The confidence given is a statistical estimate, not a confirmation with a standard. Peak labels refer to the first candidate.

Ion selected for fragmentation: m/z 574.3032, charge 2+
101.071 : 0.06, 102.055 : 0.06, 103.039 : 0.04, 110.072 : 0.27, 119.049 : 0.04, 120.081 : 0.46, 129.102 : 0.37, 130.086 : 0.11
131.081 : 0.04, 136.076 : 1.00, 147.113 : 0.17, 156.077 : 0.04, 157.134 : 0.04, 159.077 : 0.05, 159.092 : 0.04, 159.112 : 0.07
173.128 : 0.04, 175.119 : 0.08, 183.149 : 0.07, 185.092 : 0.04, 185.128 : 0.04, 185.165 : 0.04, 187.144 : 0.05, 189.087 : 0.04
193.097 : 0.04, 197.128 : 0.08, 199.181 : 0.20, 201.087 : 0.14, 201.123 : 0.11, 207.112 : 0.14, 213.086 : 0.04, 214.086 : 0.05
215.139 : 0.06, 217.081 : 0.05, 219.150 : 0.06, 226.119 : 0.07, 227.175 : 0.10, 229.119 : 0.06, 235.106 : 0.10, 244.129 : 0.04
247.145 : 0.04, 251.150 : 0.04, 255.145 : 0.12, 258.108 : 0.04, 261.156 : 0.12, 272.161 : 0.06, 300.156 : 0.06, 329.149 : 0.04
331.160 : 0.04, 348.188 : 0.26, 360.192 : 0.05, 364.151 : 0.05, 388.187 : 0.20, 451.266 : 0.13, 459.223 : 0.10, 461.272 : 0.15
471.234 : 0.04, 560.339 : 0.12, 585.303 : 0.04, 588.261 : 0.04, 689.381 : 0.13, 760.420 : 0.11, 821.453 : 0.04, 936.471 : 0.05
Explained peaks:
147.113  y1
261.156  y2
348.188  y3
461.272  y4
560.339  y5
689.381  y6
760.420  y7
388.187  b3
459.223  b4
588.261  b5
129.102  y1-H2O
130.086  y1-NH3
244.129  y2-NH3
331.160  y3-NH3
272.161  y5-NH3++
207.112  b2-H2O
197.128  a2
360.192  a3
173.128  internal IS-CO
201.087  internal AE
201.123  internal IS
229.119  internal EV
235.106  internal YA
300.156  internal AEV
364.151  internal YAE
101.071  immonium Q
102.055  immonium E
136.076  immonium Y
Best hit: (pyro)-QLYAEVISNK
Match confidence: 0.99
Not ruled out: none found
Chemical formula: C52H82N12O17 | Bonds covered: 7 of 9 | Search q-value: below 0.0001 | Protein: 26S proteasome non-ATPase regulatory subunit 1 (Rpn2, Q9V3P6) | Location: 727-736 | Taxon: Drosophila melanogaster

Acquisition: The biological source of the sample is Drosophila melanogaster. Proteolysis: trypsin. Acquisition: HCD on Q Exactive.